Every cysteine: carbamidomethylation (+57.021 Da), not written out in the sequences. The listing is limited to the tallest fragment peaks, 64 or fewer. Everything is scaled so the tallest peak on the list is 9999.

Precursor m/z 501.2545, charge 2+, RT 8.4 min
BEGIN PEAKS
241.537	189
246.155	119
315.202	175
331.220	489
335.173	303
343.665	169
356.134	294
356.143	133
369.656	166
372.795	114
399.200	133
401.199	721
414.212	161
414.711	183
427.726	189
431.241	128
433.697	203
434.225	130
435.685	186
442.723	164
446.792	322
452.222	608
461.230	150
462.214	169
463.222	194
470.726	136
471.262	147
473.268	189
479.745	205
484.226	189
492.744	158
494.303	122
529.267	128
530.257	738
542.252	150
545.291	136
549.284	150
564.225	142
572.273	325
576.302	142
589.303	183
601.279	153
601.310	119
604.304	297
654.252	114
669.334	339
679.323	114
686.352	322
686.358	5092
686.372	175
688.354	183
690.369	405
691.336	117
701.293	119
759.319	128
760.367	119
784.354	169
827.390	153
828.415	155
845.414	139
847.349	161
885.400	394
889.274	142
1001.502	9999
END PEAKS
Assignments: 1001.50 = p, 686.36 = y5, 401.20 = y6++, 331.22 = y2, 885.40 = y7-NH3, 669.33 = y5-NH3, 572.27 = y4-NH3, 335.17 = y5-NH3++, 589.30 = y4, 784.35 = y6-NH3, 442.72 = y7-H2O++, 492.74 = p-NH3++, 827.39 = b7, 542.25 = b5, 356.14 = int. PEE
Call: VTDPEERR - 99%
PTMs: none; Error: +0.7 ppm; Matched intensity: 67%; Bond coverage: 6 of 7; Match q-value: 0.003; Organism: Caulobacter vibrioides; Observed mass: 1000.494 Da; Order taken from the database: V1-T2

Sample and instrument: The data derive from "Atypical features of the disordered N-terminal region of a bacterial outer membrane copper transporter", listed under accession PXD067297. The sample material stems from Caulobacter vibrioides NA1000. Conditions of this sample: strain: NA1000; medium: PYE. The peptides come from proteins digested with trypsin. Data acquired on timsTOF Pro.